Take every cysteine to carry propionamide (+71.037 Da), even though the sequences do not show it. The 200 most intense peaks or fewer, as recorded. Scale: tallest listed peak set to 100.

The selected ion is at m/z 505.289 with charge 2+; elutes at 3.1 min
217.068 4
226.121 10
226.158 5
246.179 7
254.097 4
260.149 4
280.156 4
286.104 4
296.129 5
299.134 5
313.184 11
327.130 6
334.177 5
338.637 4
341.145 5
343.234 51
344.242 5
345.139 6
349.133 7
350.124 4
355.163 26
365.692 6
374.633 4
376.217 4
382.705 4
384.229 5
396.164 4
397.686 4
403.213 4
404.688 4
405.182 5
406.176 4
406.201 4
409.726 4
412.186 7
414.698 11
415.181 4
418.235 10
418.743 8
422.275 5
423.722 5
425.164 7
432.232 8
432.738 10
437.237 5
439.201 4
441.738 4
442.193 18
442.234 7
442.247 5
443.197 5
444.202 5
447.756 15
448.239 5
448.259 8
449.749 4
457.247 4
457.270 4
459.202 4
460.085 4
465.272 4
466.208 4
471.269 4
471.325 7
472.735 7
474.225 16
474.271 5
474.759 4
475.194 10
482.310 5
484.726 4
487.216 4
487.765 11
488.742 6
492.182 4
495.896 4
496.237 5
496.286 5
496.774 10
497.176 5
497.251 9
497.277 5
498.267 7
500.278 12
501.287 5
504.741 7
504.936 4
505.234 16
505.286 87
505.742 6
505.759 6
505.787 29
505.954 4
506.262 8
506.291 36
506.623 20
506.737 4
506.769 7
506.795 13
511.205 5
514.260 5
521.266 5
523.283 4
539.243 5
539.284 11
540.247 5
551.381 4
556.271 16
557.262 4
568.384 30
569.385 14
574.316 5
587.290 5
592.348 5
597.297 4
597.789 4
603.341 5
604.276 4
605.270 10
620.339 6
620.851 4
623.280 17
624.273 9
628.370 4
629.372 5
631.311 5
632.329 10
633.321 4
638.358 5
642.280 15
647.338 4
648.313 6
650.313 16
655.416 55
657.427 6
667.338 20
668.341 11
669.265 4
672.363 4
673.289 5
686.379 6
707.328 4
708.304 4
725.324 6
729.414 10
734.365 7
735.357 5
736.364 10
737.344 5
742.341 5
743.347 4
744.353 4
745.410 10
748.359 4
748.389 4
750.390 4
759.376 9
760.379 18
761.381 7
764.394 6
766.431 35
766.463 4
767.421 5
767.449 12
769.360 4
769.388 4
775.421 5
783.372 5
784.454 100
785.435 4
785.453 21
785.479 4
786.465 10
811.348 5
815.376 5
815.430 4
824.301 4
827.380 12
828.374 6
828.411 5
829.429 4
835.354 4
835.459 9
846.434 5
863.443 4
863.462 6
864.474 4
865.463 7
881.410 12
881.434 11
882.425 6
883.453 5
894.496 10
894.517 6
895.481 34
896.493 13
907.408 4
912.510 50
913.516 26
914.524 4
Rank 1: PQESPKPVK
Probability: 99%
Molecular formula: C45H76N12O14
Explained intensity: 46%
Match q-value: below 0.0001
Observed mass: 1008.563 Da
Identified fragments:
784.454 y(7)
505.286 parent++
655.416 y(6)
343.234 y(3)
912.510 y(8)
506.291 parent++ 2nd isotope
766.431 y(7)-H2O
895.481 y(8)-NH3
568.384 y(5)
505.787 parent++ isotope
355.163 b(3)
913.516 y(8) isotope
785.453 y(7) isotope
667.338 b(6)
442.193 b(4)
650.313 b(6)-NH3
447.756 y(8)-H2O++
569.385 y(5) isotope
668.341 b(6) isotope
313.184 internal SPK
496.774 parent-NH3++
226.121 b(2)
894.496 y(8)-H2O
432.232 b(8)++
448.259 y(8)-H2O++ isotope
246.179 y(2)
471.325 y(4)
425.164 b(4)-NH3
327.130 internal QES-H2O
863.462 b(8)
764.394 b(7)
345.139 internal QES
539.243 b(5)
423.722 b(8)-NH3++
767.421 y(7)-NH3
422.275 internal PKPV
334.177 b(6)++
443.197 b(4) isotope
846.434 b(8)-NH3
497.277 parent-NH3++ isotope
496.286 parent-H2O++
914.524 y(8) 2nd isotope
382.705 b(7)++

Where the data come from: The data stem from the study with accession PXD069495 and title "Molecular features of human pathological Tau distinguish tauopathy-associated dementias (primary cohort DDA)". Sample: Homo sapiens. Conditions of this sample: material: cerebral cortex; clinical group: chronic traumatic encephalopathy; extract: sarkosyl-insoluble fraction. Proteins were digested with trypsin. Which instrument? timsTOF Pro.